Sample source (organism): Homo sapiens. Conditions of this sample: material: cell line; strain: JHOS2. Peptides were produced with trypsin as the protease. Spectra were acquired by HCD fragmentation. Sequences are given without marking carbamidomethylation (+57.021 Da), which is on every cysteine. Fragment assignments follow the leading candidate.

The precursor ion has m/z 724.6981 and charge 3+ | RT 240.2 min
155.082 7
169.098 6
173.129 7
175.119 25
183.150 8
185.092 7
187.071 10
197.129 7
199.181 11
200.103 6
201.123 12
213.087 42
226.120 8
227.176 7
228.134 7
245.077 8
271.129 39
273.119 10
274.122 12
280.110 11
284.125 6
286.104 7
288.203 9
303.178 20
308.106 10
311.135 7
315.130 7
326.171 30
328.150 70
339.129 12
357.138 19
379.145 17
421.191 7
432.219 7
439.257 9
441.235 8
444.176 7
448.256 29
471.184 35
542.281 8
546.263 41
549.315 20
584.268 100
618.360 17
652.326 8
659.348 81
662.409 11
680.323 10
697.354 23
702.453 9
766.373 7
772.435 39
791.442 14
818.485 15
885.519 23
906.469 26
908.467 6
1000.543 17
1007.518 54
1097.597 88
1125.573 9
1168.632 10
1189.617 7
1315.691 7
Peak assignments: 175.12 = y1 +R, 303.18 = y2 +Q, 432.22 = y3 +E, 546.26 = y4 +N, 659.35 = y5 +I, 772.44 = y6 +I, 885.52 = y7 +L, 1000.54 = y8 +D, 1097.60 = y9 +P, 1168.63 = y10 +A, 1315.69 = y11 +F, 286.10 = b3 +[Gln->pyro-Glu]-QSS, 357.14 = b4 +A, 471.18 = b5 +N, 584.27 = b6 +L, 697.35 = b7 +L, 339.13 = b4-18, 680.32 = b7-17, 169.10 = internal AP, 185.09 = internal PD-28, 199.18 = internal LL-28, 213.09 = internal PD, 227.18 = internal LL, 228.13 = internal NL, 273.12 = internal SAN, 274.12 = internal LC, 280.11 = internal CF-28, 284.13 = internal APD, 308.11 = internal CF, 326.17 = internal PDL, 379.15 = internal CFA, 421.19 = internal LCF, 439.26 = internal PDLI
Best hit: [Gln->pyro-Glu]-QSSANLLCFAPDLIINEQR
Confidence in the match: near certain
PTMs: cyclisation to pyroglutamate on the N-terminus | Elemental formula: C94H150N26O31S | Theoretical neutral mass: 2171.0681 Da | Mass error: +2.0 ppm | Intensity explained: 62% | Cleavages seen: 16 of 18 | Protein: Glucocorticoid receptor (NR3C1, P04150) | Protein positions: 615-633 | Taxon: Homo sapiens | Measured neutral mass: 2171.072 Da